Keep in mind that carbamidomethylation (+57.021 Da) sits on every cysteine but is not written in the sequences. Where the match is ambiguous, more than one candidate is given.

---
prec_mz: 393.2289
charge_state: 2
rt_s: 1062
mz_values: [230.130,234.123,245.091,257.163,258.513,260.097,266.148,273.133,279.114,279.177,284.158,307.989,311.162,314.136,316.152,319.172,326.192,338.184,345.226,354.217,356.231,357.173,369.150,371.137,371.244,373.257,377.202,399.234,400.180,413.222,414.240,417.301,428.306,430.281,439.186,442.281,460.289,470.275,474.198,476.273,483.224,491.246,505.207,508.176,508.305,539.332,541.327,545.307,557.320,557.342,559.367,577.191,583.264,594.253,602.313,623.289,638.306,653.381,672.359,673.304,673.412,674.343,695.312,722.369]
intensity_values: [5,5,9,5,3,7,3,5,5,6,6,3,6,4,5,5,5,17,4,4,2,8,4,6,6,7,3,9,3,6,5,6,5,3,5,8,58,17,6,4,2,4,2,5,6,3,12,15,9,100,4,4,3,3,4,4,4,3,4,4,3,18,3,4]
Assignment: IDPSVVR (confidence 99%)
Molecular formula: C34H60N10O11
Theoretical neutral mass: 784.4443 Da
Mass error: -1.3 ppm
Bonds covered: 3 of 6
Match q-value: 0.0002
Source protein: Histidine--tRNA ligase (hisS, Q579Q8)
Taxon: Brucella abortus
Neutral mass: 784.443 Da
Assigned peaks: 257.16 -> y2-NH3, 279.18 -> y5++, 356.23 -> y3-NH3, 373.26 -> y3, 442.28 -> y4-H2O, 460.29 -> y4, 539.33 -> y5-H2O, 557.34 -> y5

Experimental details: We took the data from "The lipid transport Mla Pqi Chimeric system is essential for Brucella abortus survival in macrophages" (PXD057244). The sample was prepared from Brucella abortus. Experimental condition: material: cell lysate; extract: Strep-tag affinity pull-down of MpcA (MagStrep XT beads). Digestion of the proteins employed trypsin. Data acquired on timsTOF Pro.